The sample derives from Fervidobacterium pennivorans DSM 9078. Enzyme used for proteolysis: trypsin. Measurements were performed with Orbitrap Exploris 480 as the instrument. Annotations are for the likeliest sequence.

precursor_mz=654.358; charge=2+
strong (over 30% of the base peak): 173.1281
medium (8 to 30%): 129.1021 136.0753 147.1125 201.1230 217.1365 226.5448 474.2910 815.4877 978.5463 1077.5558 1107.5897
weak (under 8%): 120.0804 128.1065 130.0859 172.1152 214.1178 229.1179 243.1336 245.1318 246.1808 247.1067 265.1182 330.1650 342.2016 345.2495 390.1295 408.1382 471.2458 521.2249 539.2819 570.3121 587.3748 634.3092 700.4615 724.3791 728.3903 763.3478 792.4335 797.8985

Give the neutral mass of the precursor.
M = (m/z − 1.00728) × 2 = 1306.701 Da.

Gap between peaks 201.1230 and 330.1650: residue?
Delta = 129.0420; match: glutamate (E) (residue mass 129.0426).

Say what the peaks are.
y1 +K: 147.1125
y2 +V: 246.1808
y3 +V: 345.2495
y4 +E: 474.2910
y5 +I: 587.3748
y6 +L: 700.4615
y7 +D: 815.4877
y8 +Y: 978.5463
y9 +E: 1107.5897
b2 +SI: 201.1230
b3 +E: 330.1650
y1-H2O: 129.1021
y1-NH3: 130.0859
a2: 173.1281
internal DL: 229.1179
internal IE: 243.1336
internal DLI: 342.2016
internal EYD-H2O: 390.1295
internal EYD: 408.1382
internal DLIE: 471.2458
internal IEYD: 521.2249
immonium Y: 136.0753

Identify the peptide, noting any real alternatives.
SIEYDLIEVVK, probability 85%; or SIEYDLLEVVK, probability 15%
I/L variants: identical fragment masses.

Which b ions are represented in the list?
b2 and b3.

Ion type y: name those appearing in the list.
y1, y2, y3, y4, y5, y6, y7, y8 and y9.